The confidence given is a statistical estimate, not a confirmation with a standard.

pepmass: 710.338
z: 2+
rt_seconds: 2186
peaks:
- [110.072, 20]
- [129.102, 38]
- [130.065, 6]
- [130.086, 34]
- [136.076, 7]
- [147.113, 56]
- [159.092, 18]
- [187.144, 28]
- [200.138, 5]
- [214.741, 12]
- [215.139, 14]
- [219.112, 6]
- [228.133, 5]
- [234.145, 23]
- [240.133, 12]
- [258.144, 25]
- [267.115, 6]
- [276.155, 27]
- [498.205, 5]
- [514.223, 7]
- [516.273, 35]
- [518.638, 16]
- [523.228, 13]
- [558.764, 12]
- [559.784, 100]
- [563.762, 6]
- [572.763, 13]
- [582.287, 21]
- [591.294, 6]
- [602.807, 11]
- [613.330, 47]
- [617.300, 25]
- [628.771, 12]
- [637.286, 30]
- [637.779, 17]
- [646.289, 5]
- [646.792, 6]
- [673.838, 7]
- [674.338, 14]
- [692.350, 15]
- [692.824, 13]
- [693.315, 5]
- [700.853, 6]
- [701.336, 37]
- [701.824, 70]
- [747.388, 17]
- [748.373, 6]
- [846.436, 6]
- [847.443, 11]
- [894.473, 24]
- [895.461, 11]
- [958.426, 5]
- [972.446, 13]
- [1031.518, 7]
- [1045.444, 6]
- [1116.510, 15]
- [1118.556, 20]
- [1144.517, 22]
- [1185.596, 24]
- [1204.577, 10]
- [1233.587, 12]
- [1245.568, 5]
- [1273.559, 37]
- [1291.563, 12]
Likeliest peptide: WDSHFRESVEK - secure
PTMs: none | Chemical formula: C63H90N18O20 | Backbone bonds with an ion: 10 of 10 | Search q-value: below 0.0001 | Protein's organism: Mus musculus | Neutral mass: 1418.661 Da | Residues whose order the peaks leave open: none
Ion assignments:
- y9²⁺, 559.784
- prec-NH3²⁺, 701.824
- y1, 147.113
- y1-H2O, 129.102
- prec-H2O²⁺, 701.336
- b10, 1273.559
- y8²⁺, 516.273
- y1-NH3, 130.086
- b10²⁺, 637.286
- y2, 276.155
- y10²⁺, 617.300
- y2-H2O, 258.144
- y7, 894.473
- b9, 1144.517
- imm H, 110.072
- y9, 1118.556
- imm W, 159.092
- y6, 747.388
- b9²⁺, 572.763
- b8²⁺, 523.228
- y10, 1233.587
- b10-NH3²⁺, 628.771
- b8-H2O²⁺, 514.223
- y8, 1031.518
- y5, 591.294
- b8, 1045.444
- b9-H2O²⁺, 563.762
- a10, 1245.568
- b7, 958.426

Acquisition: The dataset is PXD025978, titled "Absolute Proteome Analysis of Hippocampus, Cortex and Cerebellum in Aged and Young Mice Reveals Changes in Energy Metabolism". The sample was prepared from Mus musculus. Experimental condition: strain: C57BL/10J; extract: SDS lysate, MED FASP LysC and trypsin digest. The protease here was trypsin. Fragmentation by HCD; spectra measured on Q Exactive HF.